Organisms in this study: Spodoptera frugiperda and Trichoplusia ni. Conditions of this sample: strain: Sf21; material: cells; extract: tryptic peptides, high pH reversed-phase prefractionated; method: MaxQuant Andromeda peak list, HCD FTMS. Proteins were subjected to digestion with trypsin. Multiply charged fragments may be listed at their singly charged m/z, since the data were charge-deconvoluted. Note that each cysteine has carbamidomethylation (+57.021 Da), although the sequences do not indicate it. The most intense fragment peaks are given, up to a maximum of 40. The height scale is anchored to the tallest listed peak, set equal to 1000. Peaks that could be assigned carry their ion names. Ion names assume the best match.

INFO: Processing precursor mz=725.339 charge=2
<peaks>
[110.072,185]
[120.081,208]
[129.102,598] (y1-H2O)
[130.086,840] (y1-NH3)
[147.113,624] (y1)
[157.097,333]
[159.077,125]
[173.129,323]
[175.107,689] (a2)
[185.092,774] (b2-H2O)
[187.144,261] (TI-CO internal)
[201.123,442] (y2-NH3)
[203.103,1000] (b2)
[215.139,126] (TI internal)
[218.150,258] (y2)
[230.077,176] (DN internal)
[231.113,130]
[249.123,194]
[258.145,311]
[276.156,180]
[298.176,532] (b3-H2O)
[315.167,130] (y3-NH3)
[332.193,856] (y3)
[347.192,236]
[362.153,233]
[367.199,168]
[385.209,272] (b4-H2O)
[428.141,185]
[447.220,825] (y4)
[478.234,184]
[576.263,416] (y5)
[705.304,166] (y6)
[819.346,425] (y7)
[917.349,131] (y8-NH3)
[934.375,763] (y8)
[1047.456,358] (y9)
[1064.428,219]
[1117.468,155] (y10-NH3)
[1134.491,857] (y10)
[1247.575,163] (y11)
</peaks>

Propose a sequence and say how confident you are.
TTISLDNEEN[+0.9840]NAK, probability 95%

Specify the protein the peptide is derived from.
Mitochondrial import receptor subunit TOM70 (SFRICE005413.2, A0A2H1VZ49, Spodoptera frugiperda), residues 50 to 62.

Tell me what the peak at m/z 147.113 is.
m/z 147.113 is due to y1, that is, the last residue (K), charge 1+.

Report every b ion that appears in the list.
b2.